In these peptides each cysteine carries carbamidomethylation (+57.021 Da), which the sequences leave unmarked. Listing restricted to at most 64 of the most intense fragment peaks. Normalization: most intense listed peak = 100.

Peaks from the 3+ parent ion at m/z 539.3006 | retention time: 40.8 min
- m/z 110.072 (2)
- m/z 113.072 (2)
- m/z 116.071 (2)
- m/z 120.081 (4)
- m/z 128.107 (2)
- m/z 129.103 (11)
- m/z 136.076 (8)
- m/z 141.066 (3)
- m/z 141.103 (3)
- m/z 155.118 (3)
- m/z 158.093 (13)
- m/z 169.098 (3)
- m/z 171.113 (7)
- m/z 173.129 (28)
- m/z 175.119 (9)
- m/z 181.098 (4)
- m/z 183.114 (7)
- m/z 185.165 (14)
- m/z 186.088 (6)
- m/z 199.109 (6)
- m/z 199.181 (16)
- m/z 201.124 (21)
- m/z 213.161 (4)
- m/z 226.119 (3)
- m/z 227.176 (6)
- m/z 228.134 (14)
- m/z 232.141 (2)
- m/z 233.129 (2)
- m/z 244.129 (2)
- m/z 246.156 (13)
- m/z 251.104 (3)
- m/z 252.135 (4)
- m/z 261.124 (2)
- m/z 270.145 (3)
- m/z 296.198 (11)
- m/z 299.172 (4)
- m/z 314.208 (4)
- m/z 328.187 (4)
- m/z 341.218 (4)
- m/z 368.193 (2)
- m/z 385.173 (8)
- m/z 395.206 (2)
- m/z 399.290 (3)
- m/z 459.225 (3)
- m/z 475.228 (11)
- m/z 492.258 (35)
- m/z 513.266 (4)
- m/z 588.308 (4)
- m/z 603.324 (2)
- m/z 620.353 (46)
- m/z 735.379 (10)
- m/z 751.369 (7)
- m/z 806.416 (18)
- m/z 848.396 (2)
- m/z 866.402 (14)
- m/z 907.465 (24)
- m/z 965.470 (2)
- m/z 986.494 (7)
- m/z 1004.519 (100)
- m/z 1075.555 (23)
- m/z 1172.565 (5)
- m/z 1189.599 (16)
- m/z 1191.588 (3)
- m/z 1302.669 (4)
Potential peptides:
- ISLINAPTADKPYGR (firm)
Mods: none
Theoretical neutral mass: 1614.8730 Da
Explained intensity: 81%
Source protein: Aminopeptidase (HMPREF9195_01601, A0AA87NSB9)
Residues: 259-273
Precursor neutral mass: 1614.880 Da
Residues whose order the peaks leave open: I1-S2
Peak identities: immonium Y (136.076); internal AP-CO (141.103); y1-NH3 (158.093); internal AP (169.098); internal PT-CO (171.113); a2 (173.129); y1 (175.119); internal PT-H2O (181.098); b2-H2O (183.114); internal NA (186.088); internal PT (199.109); internal LI-CO (199.181); b2 (201.124); internal LI (227.176); internal IN (228.134); y2 (232.141); internal PY-CO (233.129); internal DK (244.129); internal APT-H2O (252.135); internal PY (261.124); internal APT (270.145); b3-H2O (296.198); internal INA (299.172); b3 (314.208); internal LIN (341.218); y6++ (368.193); internal PTAD (385.173); y3 (395.206); y4-NH3 (475.228); y4 (492.258); internal PTADK (513.266); y5-NH3 (603.324); y5 (620.353); y6 (735.379); y7 (806.416); y8 (907.465); y9 (1004.519); y10 (1075.555); y11-NH3 (1172.565); y11 (1189.599)
Likely interfering peptide: LVDYLGGDAR, charge 2, m/z 539.78; its peaks: b2 (213.161); y2 (246.156); b3 (328.187); y6 (588.308); y8 (866.402); y9 (965.470)

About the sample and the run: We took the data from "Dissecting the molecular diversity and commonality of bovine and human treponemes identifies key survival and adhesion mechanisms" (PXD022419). Experimental condition: material: cell pellet. Protease used: trypsin. MS/MS acquired on Q Exactive.